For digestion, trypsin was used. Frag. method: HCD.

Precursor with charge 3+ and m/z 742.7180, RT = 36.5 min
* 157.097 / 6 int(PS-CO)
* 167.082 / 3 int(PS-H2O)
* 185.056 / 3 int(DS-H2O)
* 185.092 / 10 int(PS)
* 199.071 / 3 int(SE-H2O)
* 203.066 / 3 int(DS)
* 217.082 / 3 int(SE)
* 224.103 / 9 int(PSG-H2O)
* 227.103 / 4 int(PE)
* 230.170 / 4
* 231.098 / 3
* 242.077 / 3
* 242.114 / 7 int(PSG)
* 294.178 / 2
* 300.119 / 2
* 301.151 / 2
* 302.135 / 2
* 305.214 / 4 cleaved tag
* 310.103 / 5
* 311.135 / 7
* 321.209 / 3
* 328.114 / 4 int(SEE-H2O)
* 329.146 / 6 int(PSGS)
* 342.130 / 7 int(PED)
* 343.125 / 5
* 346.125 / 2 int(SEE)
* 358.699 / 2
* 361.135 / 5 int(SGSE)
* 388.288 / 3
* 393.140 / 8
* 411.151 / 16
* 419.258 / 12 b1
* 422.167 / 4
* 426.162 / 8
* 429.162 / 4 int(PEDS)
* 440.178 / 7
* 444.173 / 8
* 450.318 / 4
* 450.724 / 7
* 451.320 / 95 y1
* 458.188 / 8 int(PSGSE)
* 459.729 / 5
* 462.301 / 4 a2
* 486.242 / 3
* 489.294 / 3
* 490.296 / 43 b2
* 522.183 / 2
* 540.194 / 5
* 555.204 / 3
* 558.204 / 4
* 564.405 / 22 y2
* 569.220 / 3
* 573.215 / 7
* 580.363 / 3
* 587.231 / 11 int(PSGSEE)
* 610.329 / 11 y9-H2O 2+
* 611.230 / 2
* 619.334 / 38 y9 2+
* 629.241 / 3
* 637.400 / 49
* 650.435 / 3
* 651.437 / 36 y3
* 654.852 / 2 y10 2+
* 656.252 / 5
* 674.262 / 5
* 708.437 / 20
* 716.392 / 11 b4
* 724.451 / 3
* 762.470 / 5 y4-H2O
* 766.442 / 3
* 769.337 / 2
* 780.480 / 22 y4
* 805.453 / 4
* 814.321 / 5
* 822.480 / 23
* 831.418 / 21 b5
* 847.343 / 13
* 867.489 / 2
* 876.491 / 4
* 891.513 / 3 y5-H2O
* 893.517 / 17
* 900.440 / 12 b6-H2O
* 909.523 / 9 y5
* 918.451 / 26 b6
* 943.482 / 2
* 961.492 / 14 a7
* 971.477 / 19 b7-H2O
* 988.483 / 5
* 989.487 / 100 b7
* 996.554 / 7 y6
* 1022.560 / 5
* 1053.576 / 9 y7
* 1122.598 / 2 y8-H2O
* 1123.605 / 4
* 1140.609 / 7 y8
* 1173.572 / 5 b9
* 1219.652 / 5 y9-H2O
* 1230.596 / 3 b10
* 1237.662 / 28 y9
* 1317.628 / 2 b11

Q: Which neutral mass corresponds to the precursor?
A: In daltons, 2225.132, from (m/z − 1.00728) × 3.

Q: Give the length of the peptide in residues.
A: It contains 16 residues.

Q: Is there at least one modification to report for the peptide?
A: Yes, it bears a TMTpro tag on the N-terminus and a TMTpro tag on K16.

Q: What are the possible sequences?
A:
* (+304.21)-NAPEDSAPSGSEESLK(+304.21), probability 99%

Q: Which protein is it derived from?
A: Receptor-type tyrosine-protein phosphatase zeta (Ptprz1, B9EKR1), residues 637 to 652.

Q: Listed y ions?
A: y1, y2, y3, y4, y5, y6, y7, y8, y9 and y10.